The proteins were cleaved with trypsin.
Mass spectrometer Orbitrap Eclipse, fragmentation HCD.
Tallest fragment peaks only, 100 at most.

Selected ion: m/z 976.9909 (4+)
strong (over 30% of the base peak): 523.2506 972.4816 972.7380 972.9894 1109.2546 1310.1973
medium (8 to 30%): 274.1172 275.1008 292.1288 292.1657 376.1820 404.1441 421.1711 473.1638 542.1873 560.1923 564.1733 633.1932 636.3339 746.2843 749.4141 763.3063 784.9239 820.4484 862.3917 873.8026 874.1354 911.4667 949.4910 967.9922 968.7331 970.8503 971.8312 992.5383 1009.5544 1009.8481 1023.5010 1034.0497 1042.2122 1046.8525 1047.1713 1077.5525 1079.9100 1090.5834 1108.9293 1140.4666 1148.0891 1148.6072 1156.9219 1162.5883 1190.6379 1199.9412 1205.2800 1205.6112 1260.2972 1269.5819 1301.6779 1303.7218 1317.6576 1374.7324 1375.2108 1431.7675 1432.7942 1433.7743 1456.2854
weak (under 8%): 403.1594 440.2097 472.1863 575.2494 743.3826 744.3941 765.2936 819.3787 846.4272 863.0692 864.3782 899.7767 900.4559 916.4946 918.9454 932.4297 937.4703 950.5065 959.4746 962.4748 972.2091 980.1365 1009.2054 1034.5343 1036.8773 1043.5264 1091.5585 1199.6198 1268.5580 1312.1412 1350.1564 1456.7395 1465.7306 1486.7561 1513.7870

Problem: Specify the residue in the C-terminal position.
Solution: Lysine, i.e. K.

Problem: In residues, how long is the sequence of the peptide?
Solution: The peptide is 32 residues long.

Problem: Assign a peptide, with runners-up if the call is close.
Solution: QYEC(cam)SIVDYKPNLDLLEQQHQLIQEALIFDNK (confidence 99%)

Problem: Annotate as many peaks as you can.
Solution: 376.1820 (y3) | 523.2506 (y4) | 636.3339 (y5) | 749.4141 (y6) | 820.4484 (y7) | 949.4910 (y8) | 1077.5525 (y9) | 1190.6379 (y10) | 1303.7218 (y11) | 1431.7675 (y12) | 784.9239 (y13++) | 1034.0497 (y17++) | 1090.5834 (y18++) | 1148.0891 (y19++) | 1310.1973 (y22++) | 873.8026 (y22+++) | 916.4946 (y23+++) | 970.8503 (y24+++) | 1009.2054 (y25+++) | 1042.2122 (y26+++) | 1079.9100 (y27+++) | 1108.9293 (y28+++) | 1205.2800 (y30+++) | 292.1288 (b2) | 421.1711 (b3) | 1301.6779 (y22-NH3++) | 274.1172 (b2-H2O) | 275.1008 (b2-NH3) | 403.1594 (b3-H2O) | 404.1441 (b3-NH3) | 564.1733 (b4-NH3) | 763.3063 (b6-H2O) | 862.3917 (b7-H2O) | 1140.4666 (b9-H2O) | 1268.5580 (b10-H2O) | 972.4816 (p-H2O++++) | 972.7380 (p-NH3++++) | 292.1657 (internal YK) | 440.2097 (internal PNLD) | 874.1354 (y22+++ M+1) | 972.9894 (p-NH3++++ M+1) | 1109.2546 (y28+++ M+1) | 1205.6112 (y30+++ M+1)

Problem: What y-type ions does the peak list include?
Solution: y3, y4, y5, y6, y7, y8, y9, y10, y11, y12, y13, y17, y18, y19, y22, y23, y24, y25, y26, y27, y28 and y30.

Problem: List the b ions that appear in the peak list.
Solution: b2 and b3.

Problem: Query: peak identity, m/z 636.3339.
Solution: m/z 636.3339 is identified as y5, representing the last 5 residues (IFDNK), charge 1+.